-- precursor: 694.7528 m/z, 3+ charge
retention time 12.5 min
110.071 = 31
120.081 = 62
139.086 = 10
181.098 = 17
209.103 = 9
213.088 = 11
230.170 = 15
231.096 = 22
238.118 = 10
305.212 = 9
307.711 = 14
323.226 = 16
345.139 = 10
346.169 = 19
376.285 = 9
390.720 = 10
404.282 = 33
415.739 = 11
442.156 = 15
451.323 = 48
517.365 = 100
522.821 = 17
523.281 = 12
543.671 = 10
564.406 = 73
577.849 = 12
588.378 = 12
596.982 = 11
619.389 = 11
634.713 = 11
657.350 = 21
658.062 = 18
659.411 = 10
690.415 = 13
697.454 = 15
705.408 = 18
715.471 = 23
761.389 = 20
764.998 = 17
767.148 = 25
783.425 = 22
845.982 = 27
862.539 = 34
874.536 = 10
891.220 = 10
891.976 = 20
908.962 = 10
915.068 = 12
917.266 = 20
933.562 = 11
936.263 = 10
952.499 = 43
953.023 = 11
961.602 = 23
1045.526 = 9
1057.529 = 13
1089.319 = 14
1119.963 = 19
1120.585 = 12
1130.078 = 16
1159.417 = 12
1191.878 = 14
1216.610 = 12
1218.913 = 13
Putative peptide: [TMTpro]-VIPTFVTENNVIK[TMTpro]
Probability: 0.99
Calculated monoisotopic mass: 2081.2382 Da
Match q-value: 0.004
Organism: Homo sapiens
Residues whose order the peaks leave open: P3-T4, T7-V11
Fragment annotation:
b2: 517.365
y2: 564.406
immonium F: 120.081
y1: 451.323
b5: 862.539
b1: 404.282
b4: 715.471
b6: 961.602
b4-H2O: 697.454
internal TEN: 345.139
y5-NH3: 874.536
a1: 376.285
cleaved tag: 305.212

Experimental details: Taxon: Homo sapiens. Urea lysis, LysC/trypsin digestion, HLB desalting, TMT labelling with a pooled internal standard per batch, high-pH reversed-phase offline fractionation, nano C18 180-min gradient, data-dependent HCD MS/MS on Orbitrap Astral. Experimental condition: run type: fraction series; material: spinal cord tissue; extract: high-pH reversed-phase peptide fraction; fraction: 24. enzyme=trypsin. The instrument in this experiment was Orbitrap Astral; ions were fragmented by HCD.